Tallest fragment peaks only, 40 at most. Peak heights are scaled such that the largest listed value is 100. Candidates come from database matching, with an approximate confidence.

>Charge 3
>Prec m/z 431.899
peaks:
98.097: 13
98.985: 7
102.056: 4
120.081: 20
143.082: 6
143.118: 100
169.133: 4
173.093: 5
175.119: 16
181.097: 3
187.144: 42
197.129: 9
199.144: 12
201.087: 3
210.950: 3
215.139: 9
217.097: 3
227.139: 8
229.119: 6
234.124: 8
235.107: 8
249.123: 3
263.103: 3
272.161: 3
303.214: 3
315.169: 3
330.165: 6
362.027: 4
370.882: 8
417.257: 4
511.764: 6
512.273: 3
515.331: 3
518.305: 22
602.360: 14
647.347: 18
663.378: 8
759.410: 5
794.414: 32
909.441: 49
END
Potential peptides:
- [+57.0215]-LTLDFETNKR | 65%
- none of these | 35%
Observed mass: 1292.675 Da
Assignments:
m/z 102.056: immonium E
m/z 120.081: immonium F
m/z 143.118: a(1)
m/z 175.119: y(1)
m/z 187.144: int(TL-28)
m/z 197.129: int(TL-18)
m/z 215.139: int(TL)
m/z 229.119: int(LD)
m/z 235.107: int(DF-28)
m/z 263.103: int(DF)
m/z 272.161: b(2)
m/z 303.214: y(2)
m/z 315.169: y(5)-18^2
m/z 330.165: int(TLD)
m/z 417.257: y(3)
m/z 511.764: y(8)^2
m/z 518.305: y(4)
m/z 647.347: b(5)
m/z 794.414: y(6)
m/z 909.441: y(7)

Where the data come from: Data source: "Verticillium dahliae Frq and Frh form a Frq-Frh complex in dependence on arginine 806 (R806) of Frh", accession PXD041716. Sample source (organism): Verticillium dahliae JR2. Conditions of this sample: strain: JR2; material: mycelium; medium: simulated xylem medium; time: 2 days; extract: GFP pull-down eluate. Digestion was done with trypsin. Instrument: Q Exactive HF. These are deconvoluted peaks, so an ion of higher charge, the precursor included, can appear at its 1+ m/z.